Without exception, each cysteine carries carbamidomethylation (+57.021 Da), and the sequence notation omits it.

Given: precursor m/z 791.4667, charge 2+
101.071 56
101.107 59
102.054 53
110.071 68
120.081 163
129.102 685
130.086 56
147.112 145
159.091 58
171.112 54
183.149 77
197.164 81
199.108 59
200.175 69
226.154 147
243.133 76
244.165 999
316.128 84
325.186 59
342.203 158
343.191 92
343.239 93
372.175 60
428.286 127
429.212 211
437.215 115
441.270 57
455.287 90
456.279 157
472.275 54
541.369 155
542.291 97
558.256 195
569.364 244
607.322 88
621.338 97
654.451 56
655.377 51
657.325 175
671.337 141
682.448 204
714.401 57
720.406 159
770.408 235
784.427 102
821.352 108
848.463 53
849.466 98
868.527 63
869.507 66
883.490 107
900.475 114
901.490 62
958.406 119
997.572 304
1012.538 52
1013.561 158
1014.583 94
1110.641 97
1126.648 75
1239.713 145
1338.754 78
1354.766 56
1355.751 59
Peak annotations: 147.11 y1 +K; 244.17 y2 +P; 343.24 y3 +V; 472.28 y4 +E; 714.40 y6 +EI; 900.48 y7 +W; 1013.56 y8 +I; 1126.65 y9 +I; 1354.77 y11 +DL; 343.19 b3 +KVD; 456.28 b4 +L; 569.36 b5 +I; 682.45 b6 +I; 868.53 b7 +W; 997.57 b8 +E; 1110.64 b9 +I; 1239.71 b10 +E; 1338.75 b11 +V; 129.10 y1-H2O; 130.09 y1-NH3; 226.15 y2-H2O; 325.19 b3-H2O; 101.11 a1; 200.18 a2; 428.29 a4; 541.37 a5; 654.45 a6; 316.13 internal WE; 342.20 internal DLI; 372.18 internal EIE; 429.21 internal IWE; 441.27 internal VDLI; 455.29 internal DLII; 558.26 internal WEIE; 102.05 immonium E; 159.09 immonium W
Assignment: KVDLIIWEIEVPK - near certain, 99%
Chemical formula: C76H124N16O20
Calculated monoisotopic mass: 1580.9178 Da
Error: +0.7 ppm
Matched intensity: 67%
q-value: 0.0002
Precursor neutral mass: 1580.919 Da
Order taken from the database: K1-V2
Likely interfering peptide: IEGHLAVQPTFTEGSLFFLLHGEECAQK, 4+, precursor 790.40. Ions: 243.13 b2; 437.22 b4; 621.34 b6; 720.41 b7; 848.46 b8; 958.41 y8

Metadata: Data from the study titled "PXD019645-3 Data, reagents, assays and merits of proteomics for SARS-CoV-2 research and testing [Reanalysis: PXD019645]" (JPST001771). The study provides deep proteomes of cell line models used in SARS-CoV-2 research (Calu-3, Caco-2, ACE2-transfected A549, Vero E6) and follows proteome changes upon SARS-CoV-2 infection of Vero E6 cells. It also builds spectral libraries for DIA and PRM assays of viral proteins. Experimental condition: material: cells. The sample was digested using trypsin. Mass spectrometer used: Orbitrap Fusion Lumos.